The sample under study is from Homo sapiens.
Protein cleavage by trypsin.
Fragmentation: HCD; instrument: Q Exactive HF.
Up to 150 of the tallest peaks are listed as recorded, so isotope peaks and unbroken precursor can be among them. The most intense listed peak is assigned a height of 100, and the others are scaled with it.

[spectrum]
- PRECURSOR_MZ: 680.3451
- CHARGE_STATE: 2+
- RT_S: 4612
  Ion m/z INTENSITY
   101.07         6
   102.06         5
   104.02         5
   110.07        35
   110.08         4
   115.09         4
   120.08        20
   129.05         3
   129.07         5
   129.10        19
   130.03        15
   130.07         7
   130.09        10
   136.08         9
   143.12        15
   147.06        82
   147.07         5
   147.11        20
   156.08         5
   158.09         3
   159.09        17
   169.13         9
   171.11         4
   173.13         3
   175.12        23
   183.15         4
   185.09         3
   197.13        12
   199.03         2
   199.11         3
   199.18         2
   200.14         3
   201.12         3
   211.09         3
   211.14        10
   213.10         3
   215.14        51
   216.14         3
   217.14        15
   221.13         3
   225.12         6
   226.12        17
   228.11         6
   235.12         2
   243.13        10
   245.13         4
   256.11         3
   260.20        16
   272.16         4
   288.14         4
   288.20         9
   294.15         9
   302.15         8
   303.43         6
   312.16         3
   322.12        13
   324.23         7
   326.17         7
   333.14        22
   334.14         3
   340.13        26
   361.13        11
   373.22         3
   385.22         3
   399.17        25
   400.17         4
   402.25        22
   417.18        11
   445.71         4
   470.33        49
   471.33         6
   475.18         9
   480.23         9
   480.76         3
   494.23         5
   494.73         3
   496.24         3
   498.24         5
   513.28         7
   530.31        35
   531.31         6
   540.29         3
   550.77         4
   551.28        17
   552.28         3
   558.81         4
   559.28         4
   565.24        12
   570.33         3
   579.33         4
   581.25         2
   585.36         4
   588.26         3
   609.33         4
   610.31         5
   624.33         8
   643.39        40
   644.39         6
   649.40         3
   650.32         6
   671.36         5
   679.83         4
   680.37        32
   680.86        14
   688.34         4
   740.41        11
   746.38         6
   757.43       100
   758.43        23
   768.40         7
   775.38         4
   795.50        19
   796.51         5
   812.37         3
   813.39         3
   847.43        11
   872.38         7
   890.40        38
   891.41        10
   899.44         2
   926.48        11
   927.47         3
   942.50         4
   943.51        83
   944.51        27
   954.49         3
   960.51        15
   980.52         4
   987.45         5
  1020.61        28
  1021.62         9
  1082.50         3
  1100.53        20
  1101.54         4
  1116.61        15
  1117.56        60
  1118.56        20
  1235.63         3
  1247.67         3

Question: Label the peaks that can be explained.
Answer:
Imm-Q: 101.07
a1: 102.06
y1-NH3: 158.09
Imm-W: 159.09
y1: 175.12
a2: 215.14
a2 isotope: 216.14
b2-H2O: 225.12
b2: 243.13
internal-IC(pam): 288.14
y2: 288.20
internal-C(pam)W-CO: 333.14
internal-C(pam)W-CO isotope: 334.14
internal-C(pam)W: 361.13
y3-NH3: 385.22
b3-H2O: 399.17
b3-H2O isotope: 400.17
y3: 402.25
b3: 417.18
internal-C(pam)WN: 475.18
y4-NH3: 513.28
y4: 530.31
y4 isotope: 531.31
y8-NH3++: 550.77
y8++: 559.28
internal-IC(pam)WN: 588.26
y5: 643.39
y5 isotope: 644.39
y6-NH3: 740.41
y6: 757.43
y6 isotope: 758.43
b6-H2O: 812.37
y7-NH3: 926.48
y7: 943.51
y7 isotope: 944.51
y8-NH3: 1100.53
y8-NH3 isotope: 1101.54
y8: 1117.56
y8 isotope: 1118.56

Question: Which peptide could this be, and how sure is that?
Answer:
1) EIC(pam)WNLQNIR (confidence 0.99)

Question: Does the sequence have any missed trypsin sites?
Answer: No.

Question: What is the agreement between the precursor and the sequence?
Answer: Error -0.6 ppm vs. calculated m/z 680.3455.

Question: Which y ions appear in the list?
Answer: y1, y2, y3, y4, y5, y6, y7 and y8.